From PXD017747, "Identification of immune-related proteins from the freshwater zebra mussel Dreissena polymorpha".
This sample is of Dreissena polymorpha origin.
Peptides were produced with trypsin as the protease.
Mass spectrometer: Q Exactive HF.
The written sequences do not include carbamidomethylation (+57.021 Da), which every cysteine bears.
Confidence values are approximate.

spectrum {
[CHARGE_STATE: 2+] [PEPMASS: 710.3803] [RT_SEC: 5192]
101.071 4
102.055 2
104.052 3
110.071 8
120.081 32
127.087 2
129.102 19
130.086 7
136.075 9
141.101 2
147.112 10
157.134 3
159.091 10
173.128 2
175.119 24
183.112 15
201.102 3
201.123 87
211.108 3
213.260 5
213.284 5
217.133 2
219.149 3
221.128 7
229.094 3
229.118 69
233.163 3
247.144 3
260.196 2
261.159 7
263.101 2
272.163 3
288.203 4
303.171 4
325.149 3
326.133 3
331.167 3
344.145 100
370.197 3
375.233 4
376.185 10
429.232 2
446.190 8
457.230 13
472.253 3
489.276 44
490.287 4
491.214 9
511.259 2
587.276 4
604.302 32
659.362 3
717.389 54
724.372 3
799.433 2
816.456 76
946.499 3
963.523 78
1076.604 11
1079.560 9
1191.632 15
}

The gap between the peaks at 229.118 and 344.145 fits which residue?
Between the peaks lies a gap of 115.027, matching aspartate (D), for which the residue mass is 115.027.

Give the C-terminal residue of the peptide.
Arginine, symbol R.

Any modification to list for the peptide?
Nope.

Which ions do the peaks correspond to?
{"175.119": "y1", "288.203": "y2", "375.233": "y3", "489.276": "y4", "717.389": "y6", "963.523": "y8", "1076.604": "y9", "1191.632": "y10", "229.118": "b2", "344.145": "b3", "457.230": "b4", "604.302": "b5", "816.456": "b7", "472.253": "y4-NH3", "587.276": "y5-NH3", "799.433": "y7-NH3", "946.499": "y8-NH3", "211.108": "b2-H2O", "326.133": "b3-H2O", "201.123": "a2", "429.232": "a4", "219.149": "int FV-CO", "233.163": "int LF-CO", "247.144": "int FV", "261.159": "int LF", "376.185": "int DLF", "120.081": "immonium F"}

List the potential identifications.
DLDLFVLDNSIR
Confidence: 0.99